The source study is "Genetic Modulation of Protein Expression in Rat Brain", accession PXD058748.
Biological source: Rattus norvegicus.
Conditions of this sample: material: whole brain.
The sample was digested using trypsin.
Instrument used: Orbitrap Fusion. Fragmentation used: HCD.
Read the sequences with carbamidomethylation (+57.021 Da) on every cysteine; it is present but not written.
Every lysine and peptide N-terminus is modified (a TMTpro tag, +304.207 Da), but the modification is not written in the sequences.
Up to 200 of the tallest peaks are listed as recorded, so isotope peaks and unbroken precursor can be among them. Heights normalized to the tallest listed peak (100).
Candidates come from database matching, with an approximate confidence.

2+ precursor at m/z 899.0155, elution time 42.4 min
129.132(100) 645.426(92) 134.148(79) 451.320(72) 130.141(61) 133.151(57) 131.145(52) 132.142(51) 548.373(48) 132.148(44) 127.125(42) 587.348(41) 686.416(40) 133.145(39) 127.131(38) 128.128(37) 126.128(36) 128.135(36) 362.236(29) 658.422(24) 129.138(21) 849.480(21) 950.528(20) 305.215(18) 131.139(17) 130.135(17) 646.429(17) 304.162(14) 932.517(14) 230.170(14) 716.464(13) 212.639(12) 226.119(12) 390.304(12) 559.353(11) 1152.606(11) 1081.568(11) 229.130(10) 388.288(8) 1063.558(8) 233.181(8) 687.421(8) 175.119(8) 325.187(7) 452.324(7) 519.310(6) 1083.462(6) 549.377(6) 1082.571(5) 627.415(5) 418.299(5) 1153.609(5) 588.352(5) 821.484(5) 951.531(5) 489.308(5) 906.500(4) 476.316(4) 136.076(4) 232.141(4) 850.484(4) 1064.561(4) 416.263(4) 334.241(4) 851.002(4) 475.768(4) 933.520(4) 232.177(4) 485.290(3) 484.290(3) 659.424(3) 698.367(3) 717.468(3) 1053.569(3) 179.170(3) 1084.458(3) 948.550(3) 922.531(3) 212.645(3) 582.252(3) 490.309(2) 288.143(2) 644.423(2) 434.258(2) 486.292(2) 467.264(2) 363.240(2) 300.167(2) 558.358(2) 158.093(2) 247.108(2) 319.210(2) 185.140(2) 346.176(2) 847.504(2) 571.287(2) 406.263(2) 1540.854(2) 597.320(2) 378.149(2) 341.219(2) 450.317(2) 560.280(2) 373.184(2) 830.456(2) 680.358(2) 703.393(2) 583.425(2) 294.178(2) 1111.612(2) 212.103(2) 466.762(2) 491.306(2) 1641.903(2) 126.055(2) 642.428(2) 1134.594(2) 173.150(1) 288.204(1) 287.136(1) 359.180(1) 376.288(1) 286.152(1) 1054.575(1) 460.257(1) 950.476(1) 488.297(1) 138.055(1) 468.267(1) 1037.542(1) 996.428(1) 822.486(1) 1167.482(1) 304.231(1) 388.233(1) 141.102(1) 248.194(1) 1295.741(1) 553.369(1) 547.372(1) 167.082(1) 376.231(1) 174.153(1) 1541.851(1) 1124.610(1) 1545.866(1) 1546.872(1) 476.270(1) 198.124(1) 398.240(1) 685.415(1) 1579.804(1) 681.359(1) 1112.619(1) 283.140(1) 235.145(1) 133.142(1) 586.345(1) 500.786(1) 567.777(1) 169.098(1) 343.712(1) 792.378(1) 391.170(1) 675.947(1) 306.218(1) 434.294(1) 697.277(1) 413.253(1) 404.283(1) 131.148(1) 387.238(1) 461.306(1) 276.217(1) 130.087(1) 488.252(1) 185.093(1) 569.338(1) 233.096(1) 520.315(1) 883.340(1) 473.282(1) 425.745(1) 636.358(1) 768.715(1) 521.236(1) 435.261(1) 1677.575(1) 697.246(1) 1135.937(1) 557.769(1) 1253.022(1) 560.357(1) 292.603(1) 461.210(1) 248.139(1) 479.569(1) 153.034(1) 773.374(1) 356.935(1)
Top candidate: GPQVYTMAPPK (99%)
Modified residues: only the fixed ones
Elemental formula: C70[13C]14H135N15[15N]4O21S
Monoisotopic mass: 1796.0152 Da
Precursor error: +0.7 ppm
Cleavages seen: 9 of 10
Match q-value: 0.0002
Measured neutral mass: 1796.016 Da
Order taken from the database: P2-Q3
Interpreted peaks:
reporter ion 129.132
y3 645.426
reporter ion 134.148
y1 451.320
reporter ion 130.141
reporter ion 133.151
reporter ion 131.145
reporter ion 132.142
y2 548.373
reporter ion 132.148
reporter ion 127.125
b3 587.348
b4 686.416
reporter ion 133.145
reporter ion 127.131
reporter ion 128.128
reporter ion 126.128
reporter ion 128.135
b1 362.236
a4 658.422
reporter ion 129.138
b5 849.480
b6 950.528
tag ion 305.215
reporter ion 131.139
reporter ion 130.135
y3+i 646.429
b6-H2O 932.517
y4 716.464
PQ internal 226.119
a3 559.353
b8 1152.606
b7 1081.568
b7-H2O 1063.558
b4+i 687.421
PQV internal 325.187
y1+i 452.324
y2+i 549.377
b7+i 1082.571
y3-H2O 627.415
b8+i 1153.609
b3+i 588.352
a5 821.484
b6+i 951.531
imm. Y 136.076
b5+i 850.484
b7-H2O+i 1064.561
a1 334.241
b6-H2O+i 933.520
a4+i 659.424
y4+i 717.468
a7 1053.569
y6 948.550
a6 922.531
b1+i 363.240
y5 847.504
y7 1111.612
b8-H2O 1134.594
a7+i 1054.575
a5+i 822.486
AP-CO internal 141.102
a8 1124.610
PQ-CO internal 198.124
y7+i 1112.619
reporter ion 133.142
AP internal 169.098
tag ion+i 306.218
y1-NH3 434.294
reporter ion 131.148
PQVY internal 488.252
b3-H2O 569.338
TM internal 233.096
a3+i 560.357